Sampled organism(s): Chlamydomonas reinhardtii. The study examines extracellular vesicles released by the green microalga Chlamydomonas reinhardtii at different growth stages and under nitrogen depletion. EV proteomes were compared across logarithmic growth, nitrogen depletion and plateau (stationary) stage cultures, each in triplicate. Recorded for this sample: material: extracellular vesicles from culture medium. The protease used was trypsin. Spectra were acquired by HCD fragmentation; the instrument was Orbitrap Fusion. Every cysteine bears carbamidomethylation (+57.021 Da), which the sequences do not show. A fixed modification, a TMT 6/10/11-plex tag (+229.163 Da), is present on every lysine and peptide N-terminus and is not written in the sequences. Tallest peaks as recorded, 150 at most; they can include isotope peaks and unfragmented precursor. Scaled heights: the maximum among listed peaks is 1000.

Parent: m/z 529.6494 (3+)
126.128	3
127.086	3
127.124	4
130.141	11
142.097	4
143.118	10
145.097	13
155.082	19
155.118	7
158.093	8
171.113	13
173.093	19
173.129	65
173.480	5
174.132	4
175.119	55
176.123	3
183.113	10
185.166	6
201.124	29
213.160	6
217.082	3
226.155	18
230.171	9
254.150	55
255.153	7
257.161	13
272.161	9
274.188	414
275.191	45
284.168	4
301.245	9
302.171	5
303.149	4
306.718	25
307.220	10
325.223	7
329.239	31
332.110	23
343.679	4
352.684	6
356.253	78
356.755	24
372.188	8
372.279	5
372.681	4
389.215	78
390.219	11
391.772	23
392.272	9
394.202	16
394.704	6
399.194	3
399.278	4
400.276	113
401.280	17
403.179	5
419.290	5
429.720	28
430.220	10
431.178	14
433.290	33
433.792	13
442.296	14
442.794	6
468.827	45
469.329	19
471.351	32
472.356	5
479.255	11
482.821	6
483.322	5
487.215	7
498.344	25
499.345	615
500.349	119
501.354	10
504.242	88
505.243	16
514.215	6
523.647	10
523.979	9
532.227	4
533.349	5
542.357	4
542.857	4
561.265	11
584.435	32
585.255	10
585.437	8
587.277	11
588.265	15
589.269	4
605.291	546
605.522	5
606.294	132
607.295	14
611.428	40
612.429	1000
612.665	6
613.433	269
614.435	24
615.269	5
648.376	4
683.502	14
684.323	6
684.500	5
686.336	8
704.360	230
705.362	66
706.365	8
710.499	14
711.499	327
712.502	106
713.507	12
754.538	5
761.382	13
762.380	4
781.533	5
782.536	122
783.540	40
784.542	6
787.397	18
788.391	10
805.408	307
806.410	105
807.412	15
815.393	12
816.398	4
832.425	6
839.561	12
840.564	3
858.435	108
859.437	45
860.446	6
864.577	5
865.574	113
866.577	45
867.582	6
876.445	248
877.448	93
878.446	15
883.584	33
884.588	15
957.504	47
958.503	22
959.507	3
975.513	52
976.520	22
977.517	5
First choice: VAVIVATVTDDVR
Confidence in the match: very strong, 99%
Lower-ranked matches: nothing close
Formula: C67[13C]4H124N17[15N]O22; Calculated mass: 1585.9242 Da; Error: +1.4 ppm; Matched intensity: 91%; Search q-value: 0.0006; Protein match: Large ribosomal subunit protein uL15/eL18 domain-containing protein (CHLRE_12g512600v5, A8IKZ2); Taxon: Chlamydomonas reinhardtii; Measured neutral mass: 1585.926 Da; Order not fixed by the main ion series: none
Peak identities: 175.119 is y_1, 274.188 is y_2, 389.215 is y_3, 504.242 is y_4, 605.291 is y_5, 303.149 is y_5^2, 704.360 is y_6, 352.684 is y_6^2, 805.408 is y_7, 876.445 is y_8, 975.513 is y_9, 329.239 is b_1, 400.276 is b_2, 499.345 is b_3, 612.429 is b_4, 711.499 is b_5, 782.536 is b_6, 883.584 is b_7, 158.093 is y_1-NH3, 257.161 is y_2-NH3, 372.188 is y_3-NH3, 487.215 is y_4-NH3, 587.277 is y_5-H2O, 588.265 is y_5-NH3, 343.679 is y_6-H2O^2, 787.397 is y_7-H2O, 394.202 is y_7-H2O^2, 858.435 is y_8-H2O, 429.720 is y_8-H2O^2, 957.504 is y_9-H2O, 479.255 is y_9-H2O^2, 865.574 is b_7-H2O, 301.245 is a_1, 372.279 is a_2, 471.351 is a_3, 584.435 is a_4, 683.502 is a_5, 754.538 is a_6, 523.647 is p-H2O^3, 143.118 is internal AV-CO, 145.097 is internal AT-CO, 155.082 is internal AT-H2O, 171.113 is internal AV, 173.093 is internal AT, 173.129 is internal TV-CO, 183.113 is internal TV-H2O, 185.166 is internal VI-CO, 201.124 is internal TV, 213.160 is internal VI, 217.082 is internal TD, 254.150 is internal VAT-H2O, 272.161 is internal VAT, 302.171 is internal TVT, 332.110 is internal TDD, 431.178 is internal VTDD, 230.171 is cleaved tag, 126.128 is reporter ion, 127.124 is reporter ion, 130.141 is reporter ion, 174.132 is internal TV-CO iso1, 176.123 is y_1 iso1, 255.153 is internal VAT-H2O iso1, 275.191 is y_2 iso1, 390.219 is y_3 iso1, 394.704 is y_7-H2O^2 iso1, 401.280 is b_2 iso1, 430.220 is y_8-H2O^2 iso1, 472.356 is a_3 iso1, 500.349 is b_3 iso1, 501.354 is b_3 iso2, 505.243 is y_4 iso1, 523.979 is p-H2O^3 iso1, 585.437 is a_4 iso1, 589.269 is y_5-NH3 iso1, 606.294 is y_5 iso1, 607.295 is y_5 iso2, 613.433 is b_4 iso1, 614.435 is b_4 iso2, 684.500 is a_5 iso1, 705.362 is y_6 iso1, 706.365 is y_6 iso2, 712.502 is b_5 iso1, 713.507 is b_5 iso2, 783.540 is b_6 iso1, 784.542 is b_6 iso2, 806.410 is y_7 iso1, 807.412 is y_7 iso2, 859.437 is y_8-H2O iso1, 860.446 is y_8-H2O iso2, 866.577 is b_7-H2O iso1, 867.582 is b_7-H2O iso2, 877.448 is y_8 iso1, 878.446 is y_8 iso2, 884.588 is b_7 iso1, 958.503 is y_9-H2O iso1, 959.507 is y_9-H2O iso2, 976.520 is y_9 iso1, 977.517 is y_9 iso2